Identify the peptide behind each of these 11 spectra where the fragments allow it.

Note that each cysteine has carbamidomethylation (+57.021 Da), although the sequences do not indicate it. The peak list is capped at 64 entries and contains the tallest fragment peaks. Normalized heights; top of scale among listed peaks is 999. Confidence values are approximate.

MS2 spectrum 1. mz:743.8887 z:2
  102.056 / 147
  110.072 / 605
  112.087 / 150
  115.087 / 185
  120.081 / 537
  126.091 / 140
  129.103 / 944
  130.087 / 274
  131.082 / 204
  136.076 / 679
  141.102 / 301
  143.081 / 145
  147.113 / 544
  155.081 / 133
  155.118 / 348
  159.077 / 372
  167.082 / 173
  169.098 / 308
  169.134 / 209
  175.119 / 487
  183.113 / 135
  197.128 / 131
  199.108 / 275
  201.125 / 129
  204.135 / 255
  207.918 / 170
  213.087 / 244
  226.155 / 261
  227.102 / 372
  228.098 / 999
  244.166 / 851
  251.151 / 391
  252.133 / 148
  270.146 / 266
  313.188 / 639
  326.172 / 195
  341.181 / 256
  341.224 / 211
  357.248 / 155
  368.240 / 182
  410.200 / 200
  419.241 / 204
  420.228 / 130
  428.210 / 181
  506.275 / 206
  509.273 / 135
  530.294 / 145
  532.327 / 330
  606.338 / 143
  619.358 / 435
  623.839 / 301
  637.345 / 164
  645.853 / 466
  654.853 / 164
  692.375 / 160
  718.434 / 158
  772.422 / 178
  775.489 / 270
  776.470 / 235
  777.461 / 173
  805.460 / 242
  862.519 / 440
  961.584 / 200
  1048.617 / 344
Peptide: SAS[Phospho]LSVSPALHLPK - 0.90; S[Phospho]ASLSVSPALHLPK - 0.05
The peaks do not settle the modification site.
Monoisotopic mass: 1485.7592 Da | Intensity explained: 40% | Order taken from the database: S1-A2, S3-L4, P8-H11
Fragment annotation, assuming the first: [(147.113, "y1"), (244.166, "y2"), (357.248, "y3"), (775.489, "y7"), (862.519, "y8"), (961.584, "y9"), (1048.617, "y10"), (159.077, "b2"), (129.103, "y1-H2O"), (130.087, "y1-NH3"), (226.155, "y2-H2O"), (228.098, "b3-H3PO4"), (341.181, "b4-H3PO4"), (428.210, "b5-H3PO4"), (131.082, "a2"), (419.241, "internal PALH"), (532.327, "internal PALHL"), (110.072, "immonium H")]

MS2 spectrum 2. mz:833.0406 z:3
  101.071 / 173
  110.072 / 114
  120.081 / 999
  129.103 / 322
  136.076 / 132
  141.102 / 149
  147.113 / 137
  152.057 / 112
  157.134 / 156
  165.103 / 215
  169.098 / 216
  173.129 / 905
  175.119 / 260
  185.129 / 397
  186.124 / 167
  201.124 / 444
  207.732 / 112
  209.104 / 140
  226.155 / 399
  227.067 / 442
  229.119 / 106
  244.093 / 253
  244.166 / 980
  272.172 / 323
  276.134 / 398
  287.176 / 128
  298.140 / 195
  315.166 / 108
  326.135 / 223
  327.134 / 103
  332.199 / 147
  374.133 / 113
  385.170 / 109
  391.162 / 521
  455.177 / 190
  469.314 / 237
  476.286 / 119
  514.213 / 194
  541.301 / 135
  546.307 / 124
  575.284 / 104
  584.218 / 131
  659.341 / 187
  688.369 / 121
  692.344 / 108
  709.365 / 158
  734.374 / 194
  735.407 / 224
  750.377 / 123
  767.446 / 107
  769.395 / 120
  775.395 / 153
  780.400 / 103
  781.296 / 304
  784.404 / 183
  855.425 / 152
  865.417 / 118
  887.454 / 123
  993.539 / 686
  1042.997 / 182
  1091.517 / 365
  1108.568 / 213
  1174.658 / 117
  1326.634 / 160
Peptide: TVNPYDGSRTPYGGAT[Phospho]AYGGIGSR - 0.85
Monoisotopic mass: 2496.1071 Da | Intensity explained: 23% | Order taken from the database: T1-V2, P4-Y5, D6-T10, P11-T16, G19-S23
Fragment annotation: [(175.119, "y1"), (546.307, "y6"), (709.365, "y7"), (780.400, "y8"), (201.124, "b2"), (315.166, "b3"), (575.284, "b5"), (1091.517, "b10"), (692.344, "y7-NH3"), (855.425, "y18-H3PO4++"), (1042.997, "y21-H3PO4++"), (298.140, "b3-NH3"), (173.129, "a2"), (287.176, "a3"), (136.076, "immonium Y")]

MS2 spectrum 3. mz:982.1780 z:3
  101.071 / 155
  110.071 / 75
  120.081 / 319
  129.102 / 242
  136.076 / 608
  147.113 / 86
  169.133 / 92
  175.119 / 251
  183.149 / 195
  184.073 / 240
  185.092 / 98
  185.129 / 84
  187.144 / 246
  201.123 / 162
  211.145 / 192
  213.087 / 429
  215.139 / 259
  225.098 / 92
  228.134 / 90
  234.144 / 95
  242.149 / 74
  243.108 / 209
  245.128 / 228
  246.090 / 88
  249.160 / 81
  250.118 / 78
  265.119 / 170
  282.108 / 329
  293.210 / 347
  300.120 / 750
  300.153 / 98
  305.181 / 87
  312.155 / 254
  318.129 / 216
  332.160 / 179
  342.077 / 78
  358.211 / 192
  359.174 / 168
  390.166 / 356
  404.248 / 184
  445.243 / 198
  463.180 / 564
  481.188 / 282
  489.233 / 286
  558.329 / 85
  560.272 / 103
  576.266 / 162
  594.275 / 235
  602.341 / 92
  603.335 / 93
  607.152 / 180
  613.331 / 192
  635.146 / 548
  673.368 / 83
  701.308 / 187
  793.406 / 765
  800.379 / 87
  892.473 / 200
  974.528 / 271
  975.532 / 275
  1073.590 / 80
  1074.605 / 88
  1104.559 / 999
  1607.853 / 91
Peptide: DTTYIISPFLSVLNYIPDVPYEVASK - 0.90
Monoisotopic mass: 2943.5157 Da | Intensity explained: 53% | Order taken from the database: D1-T3, I6-I16, P17-D18, P20-E22
Fragment annotation: [(147.113, "y1"), (234.144, "y2"), (305.181, "y3"), (404.248, "y4"), (793.406, "y7"), (892.473, "y8"), (1104.559, "y10"), (318.129, "b3"), (481.188, "b4"), (594.275, "b5"), (129.102, "y1-H2O"), (300.120, "b3-H2O"), (463.180, "b4-H2O"), (576.266, "b5-H2O"), (300.153, "internal EVA"), (312.155, "internal PDV"), (332.160, "internal SPF"), (358.211, "internal PFL"), (390.166, "internal PYE"), (445.243, "internal ISPF"), (489.233, "internal YIPD"), (560.272, "internal PYEVA"), (701.308, "internal PDVPYE"), (120.081, "immonium F"), (136.076, "immonium Y")]

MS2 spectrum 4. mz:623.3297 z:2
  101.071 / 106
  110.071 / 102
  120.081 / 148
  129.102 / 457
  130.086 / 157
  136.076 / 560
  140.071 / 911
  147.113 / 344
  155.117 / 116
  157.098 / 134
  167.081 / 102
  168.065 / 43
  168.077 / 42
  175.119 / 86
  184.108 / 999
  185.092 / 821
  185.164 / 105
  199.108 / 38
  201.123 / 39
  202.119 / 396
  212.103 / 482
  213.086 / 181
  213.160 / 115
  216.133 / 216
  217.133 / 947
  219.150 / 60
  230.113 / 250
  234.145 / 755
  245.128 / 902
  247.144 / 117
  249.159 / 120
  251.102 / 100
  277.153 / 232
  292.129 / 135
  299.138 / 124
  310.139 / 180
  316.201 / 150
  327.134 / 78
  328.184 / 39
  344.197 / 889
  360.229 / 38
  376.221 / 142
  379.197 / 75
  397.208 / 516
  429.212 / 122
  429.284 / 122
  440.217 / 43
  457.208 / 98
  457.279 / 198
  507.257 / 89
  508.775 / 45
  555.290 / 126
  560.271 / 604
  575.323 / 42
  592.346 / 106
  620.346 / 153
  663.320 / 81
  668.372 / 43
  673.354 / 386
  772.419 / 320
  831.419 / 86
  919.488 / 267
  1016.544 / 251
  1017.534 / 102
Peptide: QTPFVIYYSK - 0.99
Monoisotopic mass: 1244.6441 Da | Intensity explained: 72% | Order taken from the database: Q1-T2
Fragment annotation: [(147.113, "y1"), (234.145, "y2"), (397.208, "y3"), (560.271, "y4"), (673.354, "y5"), (772.419, "y6"), (919.488, "y7"), (1016.544, "y8"), (508.775, "y8++"), (230.113, "b2"), (129.102, "y1-H2O"), (130.086, "y1-NH3"), (216.133, "y2-H2O"), (379.197, "y3-H2O"), (212.103, "b2-H2O"), (213.086, "b2-NH3"), (310.139, "b3-NH3"), (457.208, "b4-NH3"), (555.290, "b5-H2O"), (668.372, "b6-H2O"), (101.071, "a1"), (202.119, "a2"), (185.164, "internal VI-CO"), (199.108, "internal TP"), (213.160, "internal VI"), (217.133, "internal PF-CO"), (219.150, "internal FV-CO"), (245.128, "internal PF"), (247.144, "internal FV"), (249.159, "internal IY-CO"), (251.102, "internal YS"), (277.153, "internal IY"), (299.138, "internal YY-CO"), (327.134, "internal YY"), (344.197, "internal PFV"), (360.229, "internal FVI"), (376.221, "internal VIY"), (440.217, "internal IYY"), (457.279, "internal PFVI"), (620.346, "internal PFVIY"), (120.081, "immonium F"), (136.076, "immonium Y")]

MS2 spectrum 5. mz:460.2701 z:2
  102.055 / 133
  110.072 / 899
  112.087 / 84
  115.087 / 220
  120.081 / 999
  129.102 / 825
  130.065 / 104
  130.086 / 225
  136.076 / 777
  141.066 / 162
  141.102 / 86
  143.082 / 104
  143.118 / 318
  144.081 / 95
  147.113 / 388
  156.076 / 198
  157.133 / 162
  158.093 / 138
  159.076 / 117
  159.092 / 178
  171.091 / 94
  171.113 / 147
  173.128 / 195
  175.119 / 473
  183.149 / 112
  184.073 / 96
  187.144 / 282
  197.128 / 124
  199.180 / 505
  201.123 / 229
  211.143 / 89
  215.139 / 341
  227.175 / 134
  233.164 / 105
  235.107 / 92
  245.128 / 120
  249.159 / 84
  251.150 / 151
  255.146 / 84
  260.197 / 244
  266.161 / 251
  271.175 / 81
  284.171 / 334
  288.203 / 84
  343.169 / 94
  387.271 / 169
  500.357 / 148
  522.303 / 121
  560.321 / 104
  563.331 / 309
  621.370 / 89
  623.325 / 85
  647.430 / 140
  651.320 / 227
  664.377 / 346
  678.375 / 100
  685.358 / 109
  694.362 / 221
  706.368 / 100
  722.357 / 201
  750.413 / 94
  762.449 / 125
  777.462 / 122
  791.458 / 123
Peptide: AALTGALFR - 0.95
Monoisotopic mass: 918.5287 Da | Intensity explained: 20% | Order taken from the database: G5-F8
Fragment annotation: [(175.119, "y1"), (563.331, "y5"), (664.377, "y6"), (777.462, "y7"), (143.082, "b2"), (158.093, "y1-NH3"), (115.087, "a2"), (112.087, "immonium R-NH3"), (120.081, "immonium F")]

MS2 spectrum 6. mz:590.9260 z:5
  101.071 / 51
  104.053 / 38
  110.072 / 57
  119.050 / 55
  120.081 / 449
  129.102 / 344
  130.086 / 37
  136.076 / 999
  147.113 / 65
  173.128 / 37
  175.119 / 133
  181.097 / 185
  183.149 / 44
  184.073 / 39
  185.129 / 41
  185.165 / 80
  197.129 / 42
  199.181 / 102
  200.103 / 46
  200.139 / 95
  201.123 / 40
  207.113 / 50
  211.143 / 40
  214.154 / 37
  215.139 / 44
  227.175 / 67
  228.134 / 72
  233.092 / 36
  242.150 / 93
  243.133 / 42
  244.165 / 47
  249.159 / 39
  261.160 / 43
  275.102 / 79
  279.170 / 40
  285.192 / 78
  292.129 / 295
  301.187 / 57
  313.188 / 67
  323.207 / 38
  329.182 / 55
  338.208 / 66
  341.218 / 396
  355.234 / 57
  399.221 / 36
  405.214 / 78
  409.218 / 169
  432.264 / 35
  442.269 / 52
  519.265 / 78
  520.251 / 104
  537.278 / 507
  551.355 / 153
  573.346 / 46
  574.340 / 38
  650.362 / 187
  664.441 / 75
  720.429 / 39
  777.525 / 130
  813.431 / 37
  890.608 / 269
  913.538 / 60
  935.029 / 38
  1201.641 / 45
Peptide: AKEILETKPPKLPSSTFVGNYLQSFR - 0.90
Monoisotopic mass: 2949.5964 Da | Intensity explained: 52% | Order taken from the database: A1-K2, L5-K8, P9-T16, F17-N20, S24-F25
Fragment annotation: [(175.119, "y1"), (409.218, "y3"), (537.278, "y4"), (650.362, "y5"), (813.431, "y6"), (200.139, "b2"), (329.182, "b3"), (442.269, "b4"), (913.538, "b8"), (574.340, "b16+++"), (519.265, "y4-H2O"), (520.251, "y4-NH3"), (301.187, "a3"), (183.149, "internal LP-CO"), (199.181, "internal IL-CO"), (211.143, "internal LP"), (214.154, "internal LQ-CO"), (215.139, "internal EI-CO"), (227.175, "internal IL"), (242.150, "internal LQ"), (243.133, "internal EI"), (323.207, "internal KPP"), (405.214, "internal YLQ"), (101.071, "immonium Q"), (120.081, "immonium F"), (136.076, "immonium Y")]

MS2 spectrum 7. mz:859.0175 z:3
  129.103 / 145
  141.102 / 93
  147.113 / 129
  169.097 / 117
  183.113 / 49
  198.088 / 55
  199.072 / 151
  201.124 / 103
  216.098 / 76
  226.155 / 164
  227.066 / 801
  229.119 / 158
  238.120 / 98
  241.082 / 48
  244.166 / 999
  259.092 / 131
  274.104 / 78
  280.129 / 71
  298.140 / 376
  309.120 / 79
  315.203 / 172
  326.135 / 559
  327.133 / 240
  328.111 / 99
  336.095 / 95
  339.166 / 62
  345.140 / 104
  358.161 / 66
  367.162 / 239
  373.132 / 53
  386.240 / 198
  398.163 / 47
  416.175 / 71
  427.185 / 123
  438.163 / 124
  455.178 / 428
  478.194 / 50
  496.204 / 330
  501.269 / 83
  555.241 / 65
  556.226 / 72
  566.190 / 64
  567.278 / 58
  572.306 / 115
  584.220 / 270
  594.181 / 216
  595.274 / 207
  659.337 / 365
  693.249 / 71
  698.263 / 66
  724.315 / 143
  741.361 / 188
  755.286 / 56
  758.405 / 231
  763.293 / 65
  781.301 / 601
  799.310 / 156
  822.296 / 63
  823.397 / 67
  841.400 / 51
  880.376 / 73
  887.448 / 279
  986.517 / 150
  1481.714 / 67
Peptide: [Acetyl]-S[Phospho]DVEENTVPAS[Phospho]EEVEVSADAAPK - 0.99
Monoisotopic mass: 2574.0299 Da | Intensity explained: 67% | Order taken from the database: S1-E13
Fragment annotation: [(147.113, "y1"), (244.166, "y2"), (315.203, "y3"), (386.240, "y4"), (501.269, "y5"), (572.306, "y6"), (659.337, "y7"), (758.405, "y8"), (887.448, "y9"), (986.517, "y10"), (129.103, "y1-H2O"), (226.155, "y2-H2O"), (1481.714, "y15-H3PO4"), (741.361, "y15-H3PO4++"), (227.066, "b2-H3PO4"), (326.135, "b3-H3PO4"), (455.178, "b4-H3PO4"), (584.220, "b5-H3PO4"), (698.263, "b6-H3PO4"), (799.310, "b7-H3PO4"), (141.102, "internal PA-CO"), (169.097, "internal PA"), (183.113, "internal TV-H2O"), (198.088, "internal NT-H2O"), (201.124, "internal TV"), (216.098, "internal NT"), (229.119, "internal VE"), (241.082, "internal EE-H2O"), (259.092, "internal EE"), (274.104, "internal SAD"), (327.133, "internal ENT-H2O"), (336.095, "internal PAS[Phospho]"), (345.140, "internal ENT"), (358.161, "internal VEE"), (594.181, "internal PAS[Phospho]EE"), (693.249, "internal PAS[Phospho]EEV")]

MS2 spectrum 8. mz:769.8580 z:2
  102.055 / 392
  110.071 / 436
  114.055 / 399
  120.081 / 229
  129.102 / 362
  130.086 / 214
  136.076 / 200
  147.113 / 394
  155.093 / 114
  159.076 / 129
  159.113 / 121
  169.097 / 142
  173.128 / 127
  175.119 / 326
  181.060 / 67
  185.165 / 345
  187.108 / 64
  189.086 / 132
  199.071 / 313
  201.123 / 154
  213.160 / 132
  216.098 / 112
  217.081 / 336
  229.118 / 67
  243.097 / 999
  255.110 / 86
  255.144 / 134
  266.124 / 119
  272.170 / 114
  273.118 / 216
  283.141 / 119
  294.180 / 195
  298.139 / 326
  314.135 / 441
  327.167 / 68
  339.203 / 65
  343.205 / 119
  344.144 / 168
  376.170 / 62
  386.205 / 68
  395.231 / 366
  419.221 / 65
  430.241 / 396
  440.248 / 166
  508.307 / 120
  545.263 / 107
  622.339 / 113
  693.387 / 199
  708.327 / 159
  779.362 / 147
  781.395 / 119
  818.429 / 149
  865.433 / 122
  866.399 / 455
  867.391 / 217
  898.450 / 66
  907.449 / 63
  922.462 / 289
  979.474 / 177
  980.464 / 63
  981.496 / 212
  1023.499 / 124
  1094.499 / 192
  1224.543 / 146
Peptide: DTVEDISAYDASPR - 0.90
Monoisotopic mass: 1537.6896 Da | Intensity explained: 32% | Order taken from the database: D1-T2, V3-E4, A11-S12
Fragment annotation: [(175.119, "y1"), (272.170, "y2"), (430.241, "y4"), (545.263, "y5"), (708.327, "y6"), (779.362, "y7"), (866.399, "y8"), (979.474, "y9"), (1094.499, "y10"), (217.081, "b2"), (255.144, "y2-NH3"), (199.071, "b2-H2O"), (298.139, "b3-H2O"), (189.086, "a2"), (344.144, "internal VED"), (102.055, "immonium E"), (136.076, "immonium Y")]

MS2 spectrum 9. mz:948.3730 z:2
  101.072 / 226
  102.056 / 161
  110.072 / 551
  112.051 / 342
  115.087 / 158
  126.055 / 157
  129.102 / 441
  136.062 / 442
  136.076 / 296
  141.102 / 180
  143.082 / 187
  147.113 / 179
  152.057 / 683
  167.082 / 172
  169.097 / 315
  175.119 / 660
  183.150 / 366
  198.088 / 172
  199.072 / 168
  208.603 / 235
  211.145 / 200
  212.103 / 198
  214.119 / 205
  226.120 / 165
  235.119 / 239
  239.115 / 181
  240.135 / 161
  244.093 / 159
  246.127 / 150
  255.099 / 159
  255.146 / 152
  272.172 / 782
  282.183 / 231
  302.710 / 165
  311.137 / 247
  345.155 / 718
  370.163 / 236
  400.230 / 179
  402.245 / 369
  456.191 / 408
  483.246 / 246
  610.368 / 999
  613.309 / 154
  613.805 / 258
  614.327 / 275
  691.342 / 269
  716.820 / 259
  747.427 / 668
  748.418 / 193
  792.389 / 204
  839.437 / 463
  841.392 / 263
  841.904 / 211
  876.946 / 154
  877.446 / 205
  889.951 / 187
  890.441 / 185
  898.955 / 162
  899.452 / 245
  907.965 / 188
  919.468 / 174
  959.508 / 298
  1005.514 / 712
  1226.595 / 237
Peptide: [Gln->pyro-Glu]-QFSQS[Phospho]S[Phospho]EPDHPIQPR - 0.35; [Gln->pyro-Glu]-QFS[Phospho]QS[Phospho]SEPDHPIQPR - 0.30; [Gln->pyro-Glu]-QFS[Phospho]QSS[Phospho]EPDHPIQPR - 0.20
The peaks do not settle the modification site.
Fragment annotation, assuming the first: [(175.119, "y1"), (272.172, "y2"), (400.230, "y3"), (610.368, "y5"), (747.427, "y6"), (959.508, "y8"), (255.146, "y2-NH3"), (456.191, "b4-H2O"), (101.072, "immonium Q"), (102.056, "immonium E"), (110.072, "immonium H")]

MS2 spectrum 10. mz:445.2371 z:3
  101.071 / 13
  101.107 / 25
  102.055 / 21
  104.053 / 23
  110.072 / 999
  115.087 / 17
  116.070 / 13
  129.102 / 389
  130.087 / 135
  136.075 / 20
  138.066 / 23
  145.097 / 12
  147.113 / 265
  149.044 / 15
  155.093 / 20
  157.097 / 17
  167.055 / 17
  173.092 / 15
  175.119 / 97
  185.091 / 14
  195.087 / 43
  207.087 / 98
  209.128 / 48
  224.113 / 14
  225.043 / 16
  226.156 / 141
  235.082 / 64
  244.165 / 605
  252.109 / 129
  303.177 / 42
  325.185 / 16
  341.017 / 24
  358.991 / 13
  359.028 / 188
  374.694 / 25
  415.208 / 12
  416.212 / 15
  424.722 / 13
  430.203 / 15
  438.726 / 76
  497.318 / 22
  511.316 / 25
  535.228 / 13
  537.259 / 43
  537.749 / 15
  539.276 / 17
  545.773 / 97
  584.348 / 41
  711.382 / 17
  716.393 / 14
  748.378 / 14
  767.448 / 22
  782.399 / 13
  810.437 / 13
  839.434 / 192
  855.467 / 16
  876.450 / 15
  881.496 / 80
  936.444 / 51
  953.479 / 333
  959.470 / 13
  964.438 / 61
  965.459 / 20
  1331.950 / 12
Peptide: HNGSRPVQVDPK - 0.90
Monoisotopic mass: 1332.6898 Da | Intensity explained: 63% | Order taken from the database: H1-N2, G3-V7, V9-D10
Fragment annotation: [(147.113, "y1"), (244.165, "y2"), (252.109, "b2"), (748.378, "b7"), (374.694, "b7++"), (876.450, "b8"), (438.726, "b8++"), (545.773, "b10++"), (129.102, "y1-H2O"), (130.087, "y1-NH3"), (226.156, "y2-H2O"), (235.082, "b2-NH3"), (537.259, "b10-NH3++"), (224.113, "a2"), (325.185, "internal PVQ"), (415.208, "internal NGSR"), (101.071, "immonium Q"), (101.107, "immonium K"), (110.072, "immonium H")]

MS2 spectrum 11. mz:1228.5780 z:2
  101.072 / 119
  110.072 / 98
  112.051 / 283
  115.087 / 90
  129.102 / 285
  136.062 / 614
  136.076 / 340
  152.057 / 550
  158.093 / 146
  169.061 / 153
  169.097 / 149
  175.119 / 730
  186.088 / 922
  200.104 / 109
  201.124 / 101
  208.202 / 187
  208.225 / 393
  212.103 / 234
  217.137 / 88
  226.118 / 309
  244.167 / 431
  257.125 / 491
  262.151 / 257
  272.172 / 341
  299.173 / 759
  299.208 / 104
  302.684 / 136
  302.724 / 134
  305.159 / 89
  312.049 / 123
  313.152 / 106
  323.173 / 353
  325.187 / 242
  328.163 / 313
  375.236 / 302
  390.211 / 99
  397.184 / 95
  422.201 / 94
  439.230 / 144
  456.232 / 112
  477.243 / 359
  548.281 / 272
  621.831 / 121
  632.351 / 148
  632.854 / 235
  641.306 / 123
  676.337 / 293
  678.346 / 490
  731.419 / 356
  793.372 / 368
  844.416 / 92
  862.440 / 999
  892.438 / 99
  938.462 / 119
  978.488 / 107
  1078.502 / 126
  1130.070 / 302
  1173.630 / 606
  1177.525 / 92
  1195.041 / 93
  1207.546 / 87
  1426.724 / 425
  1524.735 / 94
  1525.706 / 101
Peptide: GQLMASAATTPSS[Phospho]PTISVQASTNR - 0.75; GQLMASAATTPS[Phospho]SPTISVQASTNR - 0.10
The peaks do not settle the modification site.
Fragment annotation, assuming the first: [(175.119, "y1"), (390.211, "y3"), (477.243, "y4"), (548.281, "y5"), (676.337, "y6"), (862.440, "y8"), (1173.630, "y11"), (186.088, "b2"), (299.173, "b3"), (621.831, "y12-H3PO4++"), (1426.724, "y14-H3PO4"), (169.061, "b2-NH3"), (641.306, "b7-H2O"), (158.093, "a2"), (101.072, "immonium Q")]

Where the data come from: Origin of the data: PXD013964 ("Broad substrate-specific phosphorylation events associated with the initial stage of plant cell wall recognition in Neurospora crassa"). Biological source: Neurospora crassa. Protease: trypsin. The experiment used Q Exactive as its mass spectrometer.